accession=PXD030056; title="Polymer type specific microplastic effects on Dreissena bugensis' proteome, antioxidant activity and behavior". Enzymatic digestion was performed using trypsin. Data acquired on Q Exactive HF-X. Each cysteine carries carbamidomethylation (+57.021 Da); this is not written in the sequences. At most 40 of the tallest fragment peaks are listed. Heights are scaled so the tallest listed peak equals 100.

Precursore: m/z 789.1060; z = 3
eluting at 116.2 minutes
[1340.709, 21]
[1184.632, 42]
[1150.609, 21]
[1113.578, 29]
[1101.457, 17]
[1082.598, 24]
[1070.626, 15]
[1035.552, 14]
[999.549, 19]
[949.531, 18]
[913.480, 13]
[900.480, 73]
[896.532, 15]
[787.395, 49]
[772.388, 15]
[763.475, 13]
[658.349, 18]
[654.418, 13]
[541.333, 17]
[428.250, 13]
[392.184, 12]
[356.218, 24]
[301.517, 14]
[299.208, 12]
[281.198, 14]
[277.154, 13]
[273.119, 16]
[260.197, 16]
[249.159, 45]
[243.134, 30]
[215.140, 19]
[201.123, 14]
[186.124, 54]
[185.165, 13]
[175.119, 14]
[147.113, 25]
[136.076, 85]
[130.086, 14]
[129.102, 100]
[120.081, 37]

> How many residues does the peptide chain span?
21 amino acid residues.

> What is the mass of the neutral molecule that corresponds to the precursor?
Neutral mass = 3 × (m/z − 1.00728) = 2364.296 Da.

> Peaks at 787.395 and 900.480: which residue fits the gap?
The gap comes to 113.085. The residue that fits is leucine or isoleucine (L/I), residue mass 113.084.

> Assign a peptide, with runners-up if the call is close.
GKIELLEIEGVANVIEERPEK
Estimated probability: 99%

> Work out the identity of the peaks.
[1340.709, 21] y12
[1184.632, 42] y10
[1150.609, 21] ?
[1113.578, 29] y9
[1101.457, 17] ?
[1082.598, 24] b10
[1070.626, 15] ?
[1035.552, 14] ?
[999.549, 19] y8
[949.531, 18] ?
[913.480, 13] ?
[900.480, 73] y7
[896.532, 15] b8
[787.395, 49] y6
[772.388, 15] ?
[763.475, 13] ?
[658.349, 18] y5
[654.418, 13] b6
[541.333, 17] b5
[428.250, 13] b4
[392.184, 12] ?
[356.218, 24] internal IEL
[301.517, 14] ?
[299.208, 12] b3
[281.198, 14] b3-H2O
[277.154, 13] ?
[273.119, 16] ?
[260.197, 16] ?
[249.159, 45] ?
[243.134, 30] internal IE
[215.140, 19] internal IE-CO
[201.123, 14] ?
[186.124, 54] b2
[185.165, 13] ?
[175.119, 14] ?
[147.113, 25] y1
[136.076, 85] ?
[130.086, 14] y1-NH3
[129.102, 100] y1-H2O
[120.081, 37] ?

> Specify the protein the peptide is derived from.
Uncharacterized protein (DPMN_166869, A0A9D4IUJ2, Dreissena polymorpha), residues 178 to 198.

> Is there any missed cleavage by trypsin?
1 altogether: after K2.